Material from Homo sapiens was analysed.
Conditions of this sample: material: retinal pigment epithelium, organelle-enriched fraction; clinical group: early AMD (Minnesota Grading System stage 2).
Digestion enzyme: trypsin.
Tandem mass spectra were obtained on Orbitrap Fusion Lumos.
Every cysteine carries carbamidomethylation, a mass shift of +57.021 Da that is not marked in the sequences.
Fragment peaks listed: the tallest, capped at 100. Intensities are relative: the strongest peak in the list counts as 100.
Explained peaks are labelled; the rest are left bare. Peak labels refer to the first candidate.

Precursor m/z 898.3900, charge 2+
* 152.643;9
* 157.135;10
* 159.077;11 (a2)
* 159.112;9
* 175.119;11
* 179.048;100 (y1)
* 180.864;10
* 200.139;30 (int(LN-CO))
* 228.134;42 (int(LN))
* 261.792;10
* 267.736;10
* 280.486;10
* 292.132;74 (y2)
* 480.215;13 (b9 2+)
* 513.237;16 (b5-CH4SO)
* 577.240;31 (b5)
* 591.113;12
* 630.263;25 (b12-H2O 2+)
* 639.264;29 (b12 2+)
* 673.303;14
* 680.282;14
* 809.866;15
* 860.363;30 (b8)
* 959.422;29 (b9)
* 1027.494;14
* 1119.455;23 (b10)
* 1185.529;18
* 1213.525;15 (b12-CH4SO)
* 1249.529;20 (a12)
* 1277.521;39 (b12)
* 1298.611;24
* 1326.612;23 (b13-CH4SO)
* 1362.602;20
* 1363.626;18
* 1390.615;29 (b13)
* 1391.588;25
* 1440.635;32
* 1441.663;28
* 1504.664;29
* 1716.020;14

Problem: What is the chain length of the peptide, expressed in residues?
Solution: Residues: 16.

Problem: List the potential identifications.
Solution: GEM(ox)SRPGEVCSALNLC (probable)

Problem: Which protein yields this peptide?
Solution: Prosaposin (PSAP, P07602), residues 123 to 138.

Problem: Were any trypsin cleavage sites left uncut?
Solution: Missed sites: 0.

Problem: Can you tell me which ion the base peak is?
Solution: Peak m/z 179.048 -> y1: the last residue (C), charge 1+.

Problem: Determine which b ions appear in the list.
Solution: b5, b8, b9, b10, b12 and b13.